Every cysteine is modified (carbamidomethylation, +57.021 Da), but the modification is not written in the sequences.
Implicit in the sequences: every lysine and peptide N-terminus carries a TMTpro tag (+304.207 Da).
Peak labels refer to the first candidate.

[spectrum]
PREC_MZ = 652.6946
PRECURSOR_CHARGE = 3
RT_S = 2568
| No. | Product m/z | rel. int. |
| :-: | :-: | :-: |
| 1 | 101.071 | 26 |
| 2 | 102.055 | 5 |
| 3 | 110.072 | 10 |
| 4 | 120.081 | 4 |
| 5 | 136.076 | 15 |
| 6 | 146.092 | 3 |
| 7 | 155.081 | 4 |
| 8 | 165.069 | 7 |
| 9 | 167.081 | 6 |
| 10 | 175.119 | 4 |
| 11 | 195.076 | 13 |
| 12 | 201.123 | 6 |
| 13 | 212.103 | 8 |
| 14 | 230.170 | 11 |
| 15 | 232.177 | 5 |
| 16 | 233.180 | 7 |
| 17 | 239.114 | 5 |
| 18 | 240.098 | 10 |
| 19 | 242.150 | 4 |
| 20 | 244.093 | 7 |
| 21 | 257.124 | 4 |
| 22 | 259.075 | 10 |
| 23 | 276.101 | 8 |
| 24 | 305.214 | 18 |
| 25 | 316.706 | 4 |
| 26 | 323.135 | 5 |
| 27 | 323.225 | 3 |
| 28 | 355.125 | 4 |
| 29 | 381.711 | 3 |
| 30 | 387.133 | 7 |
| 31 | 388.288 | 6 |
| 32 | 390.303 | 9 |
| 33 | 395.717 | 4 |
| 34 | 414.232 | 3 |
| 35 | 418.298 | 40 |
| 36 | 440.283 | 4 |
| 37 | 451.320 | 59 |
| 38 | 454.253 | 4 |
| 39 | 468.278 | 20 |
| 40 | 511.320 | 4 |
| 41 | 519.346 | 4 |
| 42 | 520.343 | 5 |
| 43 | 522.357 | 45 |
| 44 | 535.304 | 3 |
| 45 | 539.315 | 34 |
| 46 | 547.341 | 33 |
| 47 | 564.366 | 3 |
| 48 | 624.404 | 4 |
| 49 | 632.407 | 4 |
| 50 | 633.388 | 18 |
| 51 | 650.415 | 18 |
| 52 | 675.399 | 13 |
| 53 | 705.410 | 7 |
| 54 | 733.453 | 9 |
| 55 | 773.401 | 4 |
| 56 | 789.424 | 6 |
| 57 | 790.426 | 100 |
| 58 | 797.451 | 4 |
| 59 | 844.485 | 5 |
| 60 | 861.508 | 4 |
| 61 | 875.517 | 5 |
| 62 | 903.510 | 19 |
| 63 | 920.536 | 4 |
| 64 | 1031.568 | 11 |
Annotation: 451.320 (y1+ +K) | 522.357 (y2+ +A) | 650.415 (y3+ +Q) | 797.451 (y4+ +M(+15.99)) | 418.298 (b1+ +L) | 547.341 (b2+ +E) | 675.399 (b3+ +Q) | 790.426 (b4+ +D) | 903.510 (b5+ +L) | 1031.568 (b6+ +Q) | 632.407 (y3-H2O+) | 633.388 (y3-NH3+) | 733.453 (y4-CH4SO+) | 861.508 (y5-CH4SO+) | 773.401 (b4-NH3+) | 390.303 (a1+) | 519.346 (a2+) | 875.517 (a5+) | 242.150 (internal-LQ) | 244.093 (internal-QD) | 257.124 (internal-QQ) | 276.101 (internal-QM(+15.99)) | 101.071 (immonium Q) | 102.055 (immonium E) | 305.214 (tag ion)
Possible identities:
* LEQDLQQM(+15.99)QAK - 0.99
Modified residues: oxidation on M8 | Formula: C71[13C]14H144N18[15N]4O27S | Error: -1.2 ppm | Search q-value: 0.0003 | Order not shown by the fragments: none

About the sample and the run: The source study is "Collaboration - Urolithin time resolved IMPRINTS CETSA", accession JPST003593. This one is from Homo sapiens. Enzyme: trypsin. Measured on Q Exactive (HCD).